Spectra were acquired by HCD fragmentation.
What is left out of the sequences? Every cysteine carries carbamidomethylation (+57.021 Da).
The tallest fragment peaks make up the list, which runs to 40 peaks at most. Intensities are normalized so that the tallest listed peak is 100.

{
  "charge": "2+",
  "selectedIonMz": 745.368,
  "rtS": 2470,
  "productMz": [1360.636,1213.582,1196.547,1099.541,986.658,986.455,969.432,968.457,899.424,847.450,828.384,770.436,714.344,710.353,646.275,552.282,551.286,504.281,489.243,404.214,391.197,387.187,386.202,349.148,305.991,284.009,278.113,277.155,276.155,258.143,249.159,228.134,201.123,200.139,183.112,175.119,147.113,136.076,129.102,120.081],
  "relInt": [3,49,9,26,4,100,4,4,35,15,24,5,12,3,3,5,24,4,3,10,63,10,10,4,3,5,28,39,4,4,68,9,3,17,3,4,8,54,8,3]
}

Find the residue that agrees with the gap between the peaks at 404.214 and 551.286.
The gap comes to 147.072. The residue that fits is phenylalanine (F), residue mass 147.068.

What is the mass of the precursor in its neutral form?
1488.721 Da, i.e. (m/z − 1.00728) × 2.

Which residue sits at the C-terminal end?
Residue: lysine (K).

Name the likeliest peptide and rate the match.
1. IYNLSANYFQEK (99%)

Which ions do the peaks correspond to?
{"120.081": "F immonium", "129.102": "y1-H2O+", "136.076": "Y immonium", "147.113": "y1+", "183.112": "int. LS-H2O", "200.139": "int. NL-CO", "201.123": "int. LS", "228.134": "int. NL", "249.159": "a2+", "258.143": "y2-H2O+", "276.155": "y2+", "277.155": "b2+", "278.113": "int. YN", "349.148": "int. ANY", "386.202": "y3-H2O+", "387.187": "y3-NH3+", "391.197": "b3+", "404.214": "y3+", "504.281": "b4+", "551.286": "y4+", "714.344": "y5+", "828.384": "y6+", "899.424": "y7+", "969.432": "y8-NH3+", "986.455": "y8+", "1099.541": "y9+", "1196.547": "y10-NH3+", "1213.582": "y10+"}

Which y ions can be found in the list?
y1, y2, y3, y4, y5, y6, y7, y8, y9 and y10.

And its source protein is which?
U3 small nucleolar RNA-associated protein 4 homolog (UTP4, Q969X6), residues 42 to 53.